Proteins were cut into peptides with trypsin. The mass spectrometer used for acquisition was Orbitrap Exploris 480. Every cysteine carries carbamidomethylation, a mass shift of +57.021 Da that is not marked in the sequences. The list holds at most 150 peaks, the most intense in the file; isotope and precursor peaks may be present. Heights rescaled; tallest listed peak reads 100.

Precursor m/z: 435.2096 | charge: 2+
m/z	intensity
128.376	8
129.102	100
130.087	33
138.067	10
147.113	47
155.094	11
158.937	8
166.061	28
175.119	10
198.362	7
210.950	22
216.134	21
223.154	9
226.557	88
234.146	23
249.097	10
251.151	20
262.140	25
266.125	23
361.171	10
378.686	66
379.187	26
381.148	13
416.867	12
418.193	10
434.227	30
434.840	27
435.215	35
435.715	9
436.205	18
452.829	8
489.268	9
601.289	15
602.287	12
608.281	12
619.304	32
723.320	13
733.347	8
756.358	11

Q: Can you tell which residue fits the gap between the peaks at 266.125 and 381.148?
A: The residue mass of aspartate (D) is 115.027, which matches the gap of 115.023.

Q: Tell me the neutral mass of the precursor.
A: M = (m/z − 1.00728) × 2 = 868.405 Da.

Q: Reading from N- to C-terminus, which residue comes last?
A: K, lysine.

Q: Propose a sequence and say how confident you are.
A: HQDVQDK
Conf.: confident

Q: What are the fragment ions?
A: 129.102 [y1-18] | 130.087 [y1-17] | 147.113 [y1] | 249.097 [b2-17] | 262.140 [y2] | 266.125 [b2] | 381.148 [b3] | 489.268 [y4] | 608.281 [b5]

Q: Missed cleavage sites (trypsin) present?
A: Zero.

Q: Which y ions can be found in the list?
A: y1, y2 and y4.